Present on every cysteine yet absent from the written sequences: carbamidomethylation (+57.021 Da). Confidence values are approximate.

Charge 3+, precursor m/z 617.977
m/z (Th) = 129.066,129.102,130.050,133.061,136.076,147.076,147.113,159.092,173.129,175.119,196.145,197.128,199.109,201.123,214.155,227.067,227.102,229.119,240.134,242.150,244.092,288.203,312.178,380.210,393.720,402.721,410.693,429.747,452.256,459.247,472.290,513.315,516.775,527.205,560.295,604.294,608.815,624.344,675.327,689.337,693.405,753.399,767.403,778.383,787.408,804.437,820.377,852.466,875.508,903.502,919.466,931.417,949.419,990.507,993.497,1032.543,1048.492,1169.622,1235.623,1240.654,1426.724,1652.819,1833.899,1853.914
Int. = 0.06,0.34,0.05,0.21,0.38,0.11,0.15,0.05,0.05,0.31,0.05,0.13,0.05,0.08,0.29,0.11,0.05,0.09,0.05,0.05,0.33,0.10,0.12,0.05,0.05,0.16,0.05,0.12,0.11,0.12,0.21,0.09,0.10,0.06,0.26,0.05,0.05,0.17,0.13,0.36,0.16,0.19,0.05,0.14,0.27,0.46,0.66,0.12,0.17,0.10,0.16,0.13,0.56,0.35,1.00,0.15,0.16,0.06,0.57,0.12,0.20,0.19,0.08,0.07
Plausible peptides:
- KRLDYQVEMETFHR: 99%
Modified residues: none | Bond coverage: 9 of 13 | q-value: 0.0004 | Protein match: ATP synthase subunit b (NEMVEDRAFT_v1g203782, A7RXX3) | Organism: Nematostella vectensis
Peak assignments: 136.08 Y immonium, 175.12 y1+, 201.12 internal-LD-CO, 229.12 internal-LD, 312.18 y2+, 393.72 b6-H2O++, 402.72 b6++, 410.69 y6++, 452.26 b7++, 459.25 y3+, 513.32 b4+, 516.78 b8++, 560.30 y4+, 689.34 y5+, 787.41 b6-NH3+, 804.44 b6+, 820.38 y6+, 875.51 a7+, 903.50 b7+, 931.42 y7-H2O+, 949.42 y7+, 1032.54 b8+, 1048.49 y8+

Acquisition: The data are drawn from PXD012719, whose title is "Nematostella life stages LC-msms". The sample is from Nematostella vectensis. Proteins were cut into peptides with trypsin. Data acquired on Q Exactive. These are deconvoluted peaks, so an ion of higher charge, the precursor included, can appear at its 1+ m/z.